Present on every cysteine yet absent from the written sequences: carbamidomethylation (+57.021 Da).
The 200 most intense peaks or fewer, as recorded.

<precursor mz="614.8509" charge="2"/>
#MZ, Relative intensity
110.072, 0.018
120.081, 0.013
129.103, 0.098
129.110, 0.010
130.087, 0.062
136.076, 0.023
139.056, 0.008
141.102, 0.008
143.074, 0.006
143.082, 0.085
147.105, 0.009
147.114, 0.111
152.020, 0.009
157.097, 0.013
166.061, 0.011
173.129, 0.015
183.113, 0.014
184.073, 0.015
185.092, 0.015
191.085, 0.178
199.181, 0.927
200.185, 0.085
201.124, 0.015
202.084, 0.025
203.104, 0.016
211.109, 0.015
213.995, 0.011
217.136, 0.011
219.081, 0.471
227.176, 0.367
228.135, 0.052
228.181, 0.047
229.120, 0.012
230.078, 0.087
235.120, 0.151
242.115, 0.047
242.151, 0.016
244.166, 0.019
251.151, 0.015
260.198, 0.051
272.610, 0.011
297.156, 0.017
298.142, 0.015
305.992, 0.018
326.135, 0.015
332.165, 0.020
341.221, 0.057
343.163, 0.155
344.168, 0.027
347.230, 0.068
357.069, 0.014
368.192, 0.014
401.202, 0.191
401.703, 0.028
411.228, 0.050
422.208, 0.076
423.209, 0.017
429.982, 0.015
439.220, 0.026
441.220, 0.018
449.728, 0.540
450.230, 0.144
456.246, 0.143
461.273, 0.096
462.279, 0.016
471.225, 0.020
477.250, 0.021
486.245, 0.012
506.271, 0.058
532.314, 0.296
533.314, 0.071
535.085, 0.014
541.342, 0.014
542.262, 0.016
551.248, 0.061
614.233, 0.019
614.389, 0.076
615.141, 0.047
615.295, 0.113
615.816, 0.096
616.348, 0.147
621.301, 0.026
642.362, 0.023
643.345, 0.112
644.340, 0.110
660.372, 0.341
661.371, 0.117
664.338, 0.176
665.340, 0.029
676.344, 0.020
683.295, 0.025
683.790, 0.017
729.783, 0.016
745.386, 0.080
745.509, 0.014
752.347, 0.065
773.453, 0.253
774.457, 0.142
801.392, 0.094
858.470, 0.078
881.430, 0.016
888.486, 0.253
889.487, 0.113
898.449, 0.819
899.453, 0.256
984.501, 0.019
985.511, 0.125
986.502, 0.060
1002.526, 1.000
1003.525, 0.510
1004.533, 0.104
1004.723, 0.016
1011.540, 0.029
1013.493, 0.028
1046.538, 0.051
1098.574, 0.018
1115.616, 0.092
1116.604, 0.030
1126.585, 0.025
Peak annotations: 147.11 (y1 +K) | 260.20 (y2 +L) | 347.23 (y3 +S) | 461.27 (y4 +N) | 532.31 (y5 +A) | 660.37 (y6 +Q) | 773.45 (y7 +L) | 888.49 (y8 +D) | 1002.53 (y9 +N) | 1115.62 (y10 +L) | 227.18 (b2 +LL) | 341.22 (b3 +N) | 456.25 (b4 +D) | 129.10 (y1-H2O) | 130.09 (y1-NH3) | 642.36 (y6-H2O) | 643.35 (y6-NH3) | 984.50 (y9-H2O) | 985.51 (y9-NH3) | 1098.57 (y10-NH3) | 439.22 (b4-NH3) | 199.18 (a2) | 173.13 (internal SL-CO) | 183.11 (internal SL-H2O) | 184.07 (internal NS-H2O) | 201.12 (internal SL) | 202.08 (internal NS) | 228.14 (internal LN) | 229.12 (internal DL) | 230.08 (internal ND) | 242.15 (internal LQ) | 343.16 (internal LND) | 471.23 (internal NDLQ) | 200.19 (a2 M+1) | 228.18 (b2 M+1) | 344.17 (internal LND M+1) | 462.28 (y4 M+1) | 533.31 (y5 M+1) | 661.37 (y6 M+1) | 774.46 (y7 M+1) | 889.49 (y8 M+1) | 1003.53 (y9 M+1) | 1004.53 (y9 M+2)
Best hit: LLNDLQANSLK
Confidence: 99%
Modifications: none
Molecular formula: C53H93N15O18
Calculated mass: 1227.6823 Da
Mass error: +4.0 ppm
Share of listed intensity explained: 55%
Cleavages seen: 10 of 10
From protein: Regulator of G-protein signaling 1 (RGS1, Q08116)
Organism: Homo sapiens
Measured neutral mass: 1227.687 Da
Order taken from the database: none
Apparently also in the isolation window: SMIPHLESGMK, charge 2, m/z 615.31; its peaks: 219.08 (b2) | 332.17 (b3) | 422.21 (y4) | 551.25 (y5) | 664.34 (y6) | 801.39 (y7) | 898.45 (y8) | 1011.54 (y9)

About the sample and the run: Material from Homo sapiens was analysed. Fragmented using HCD.